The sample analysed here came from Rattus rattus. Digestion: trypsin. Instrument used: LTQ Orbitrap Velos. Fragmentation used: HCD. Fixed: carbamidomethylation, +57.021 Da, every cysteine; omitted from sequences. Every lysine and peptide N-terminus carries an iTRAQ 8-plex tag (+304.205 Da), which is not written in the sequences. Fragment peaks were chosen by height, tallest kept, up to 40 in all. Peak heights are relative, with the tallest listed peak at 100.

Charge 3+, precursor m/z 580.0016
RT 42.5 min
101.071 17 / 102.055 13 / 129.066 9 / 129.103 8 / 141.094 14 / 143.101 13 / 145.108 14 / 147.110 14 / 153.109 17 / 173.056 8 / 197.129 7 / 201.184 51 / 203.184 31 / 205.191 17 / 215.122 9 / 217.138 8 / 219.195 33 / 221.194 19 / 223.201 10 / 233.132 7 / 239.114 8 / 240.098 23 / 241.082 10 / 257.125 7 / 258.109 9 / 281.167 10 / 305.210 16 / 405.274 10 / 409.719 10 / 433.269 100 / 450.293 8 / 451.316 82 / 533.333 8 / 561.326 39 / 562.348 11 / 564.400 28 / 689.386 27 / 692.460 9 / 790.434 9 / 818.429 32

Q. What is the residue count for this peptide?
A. 10 amino acid residues.

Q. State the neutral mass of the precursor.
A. A neutral mass of 1736.983 Da follows from (m/z − 1.00728) × 3.

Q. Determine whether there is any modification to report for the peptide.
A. No, none.

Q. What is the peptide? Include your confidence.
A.
1) QQQELDGALK 99%

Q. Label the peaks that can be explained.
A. b1 = 433.269 | y1 = 451.316 | b2 = 561.326 | b4 = 818.429 | y2 = 564.400 | b3 = 689.386 | int. QE-H2O = 240.098 | imm. Q = 101.071 | intact tag = 305.210 | imm. E = 102.055 | a1 = 405.274 | y4 = 692.460 | int. GA = 129.066 | a4 = 790.434 | int. QE = 258.109 | int. DG = 173.056 | a2 = 533.333 | int. QQ = 257.125

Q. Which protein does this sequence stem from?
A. STE20-like serine/threonine-protein kinase (Slk, O08815, Rattus norvegicus), residues 935 to 944.

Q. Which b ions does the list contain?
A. b1, b2, b3 and b4.